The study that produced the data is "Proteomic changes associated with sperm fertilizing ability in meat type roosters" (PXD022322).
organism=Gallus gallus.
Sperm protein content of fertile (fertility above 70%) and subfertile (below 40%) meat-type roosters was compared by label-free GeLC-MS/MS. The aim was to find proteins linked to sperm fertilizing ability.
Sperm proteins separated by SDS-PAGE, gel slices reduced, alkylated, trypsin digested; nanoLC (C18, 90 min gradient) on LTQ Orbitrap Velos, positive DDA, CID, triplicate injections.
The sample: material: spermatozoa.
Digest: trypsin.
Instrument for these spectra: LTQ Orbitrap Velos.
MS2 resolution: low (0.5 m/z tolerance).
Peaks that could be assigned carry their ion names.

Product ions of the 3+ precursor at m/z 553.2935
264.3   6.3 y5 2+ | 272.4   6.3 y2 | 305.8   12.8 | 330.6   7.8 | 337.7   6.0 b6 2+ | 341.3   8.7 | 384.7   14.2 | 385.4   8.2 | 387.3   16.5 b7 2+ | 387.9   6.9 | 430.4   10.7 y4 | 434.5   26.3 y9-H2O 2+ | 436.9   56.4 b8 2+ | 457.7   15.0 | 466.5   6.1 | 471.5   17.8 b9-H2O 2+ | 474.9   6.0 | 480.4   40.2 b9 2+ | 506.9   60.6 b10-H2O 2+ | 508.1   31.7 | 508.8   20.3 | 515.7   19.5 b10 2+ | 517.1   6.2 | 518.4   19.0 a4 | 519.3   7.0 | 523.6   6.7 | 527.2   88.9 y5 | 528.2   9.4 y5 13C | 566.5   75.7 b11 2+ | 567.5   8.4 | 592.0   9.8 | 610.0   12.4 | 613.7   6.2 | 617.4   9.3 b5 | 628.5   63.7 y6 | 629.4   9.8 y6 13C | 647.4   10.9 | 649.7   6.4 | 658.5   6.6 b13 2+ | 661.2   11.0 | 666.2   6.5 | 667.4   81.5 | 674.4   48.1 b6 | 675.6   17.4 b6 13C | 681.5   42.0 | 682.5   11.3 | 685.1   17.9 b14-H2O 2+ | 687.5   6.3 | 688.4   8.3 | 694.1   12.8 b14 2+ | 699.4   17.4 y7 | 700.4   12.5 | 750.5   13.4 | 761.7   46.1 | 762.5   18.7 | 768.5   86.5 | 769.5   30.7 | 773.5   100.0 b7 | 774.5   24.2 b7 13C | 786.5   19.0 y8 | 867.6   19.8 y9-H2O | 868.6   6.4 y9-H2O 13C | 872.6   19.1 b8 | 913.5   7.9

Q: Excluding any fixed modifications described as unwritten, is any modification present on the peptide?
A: No modification to report.

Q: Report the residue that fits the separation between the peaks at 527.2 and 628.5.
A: The separation is 101.3, consistent with threonine (T) at residue mass 101.0.

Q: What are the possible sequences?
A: REPYAGVVSATPSAPR
Confidence: 99%
Not ruled out: none in contention

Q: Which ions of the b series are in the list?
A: b5, b6, b7, b8, b9, b10, b11, b13 and b14.

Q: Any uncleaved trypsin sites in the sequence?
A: 1, namely after R1.

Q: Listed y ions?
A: y2, y4, y5, y6, y7 and y8.